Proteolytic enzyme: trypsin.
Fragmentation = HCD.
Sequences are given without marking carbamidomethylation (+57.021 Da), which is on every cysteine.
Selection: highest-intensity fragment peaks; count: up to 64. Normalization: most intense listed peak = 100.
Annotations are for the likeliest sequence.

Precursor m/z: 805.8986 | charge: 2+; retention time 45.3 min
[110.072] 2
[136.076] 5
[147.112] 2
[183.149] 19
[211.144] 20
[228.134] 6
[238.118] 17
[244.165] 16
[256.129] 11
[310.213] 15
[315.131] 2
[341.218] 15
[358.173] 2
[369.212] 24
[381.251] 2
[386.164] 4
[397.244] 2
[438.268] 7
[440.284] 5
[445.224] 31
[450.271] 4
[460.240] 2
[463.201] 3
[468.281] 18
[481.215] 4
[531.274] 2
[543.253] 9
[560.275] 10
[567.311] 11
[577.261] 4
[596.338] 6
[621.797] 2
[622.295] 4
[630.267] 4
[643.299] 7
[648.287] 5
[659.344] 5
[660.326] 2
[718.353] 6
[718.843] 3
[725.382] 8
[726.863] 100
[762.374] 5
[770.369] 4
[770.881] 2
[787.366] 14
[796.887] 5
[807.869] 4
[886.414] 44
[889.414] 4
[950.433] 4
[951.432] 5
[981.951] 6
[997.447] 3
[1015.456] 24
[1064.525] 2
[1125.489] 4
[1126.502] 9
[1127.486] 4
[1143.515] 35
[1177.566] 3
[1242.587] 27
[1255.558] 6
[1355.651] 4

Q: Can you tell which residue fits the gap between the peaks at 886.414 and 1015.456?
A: The interval measures 129.042 and matches glutamate (E), residue mass 129.043.

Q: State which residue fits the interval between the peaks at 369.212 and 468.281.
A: With a residue mass of 99.068, valine (V) matches the gap of 99.069.

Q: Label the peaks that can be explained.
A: 147.112: y1 +K | 244.165: y2 +P | 460.240: y4 +SE | 531.274: y5 +A | 886.414: y8 +PEE | 1015.456: y9 +E | 1143.515: y10 +Q | 1242.587: y11 +V | 621.797: y11++ | 726.863: y13++ +PI | 256.129: b3 +ASP | 369.212: b4 +I | 468.281: b5 +V | 596.338: b6 +Q | 725.382: b7 +E | 643.299: y6-NH3 | 997.447: y9-H2O | 718.353: y13-NH3++ | 238.118: b3-H2O | 450.271: b5-H2O | 228.134: a3 | 341.218: a4 | 440.284: a5 | 796.887: parent-H2O++ | 183.149: internal PI-CO | 211.144: internal PI | 310.213: internal PIV | 397.244: internal SPIV | 438.268: internal PIVQ | 567.311: internal PIVQE

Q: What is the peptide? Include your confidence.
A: ASPIVQEPEEASEPK (confidence 99%)

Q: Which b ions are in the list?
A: b3, b4, b5, b6 and b7.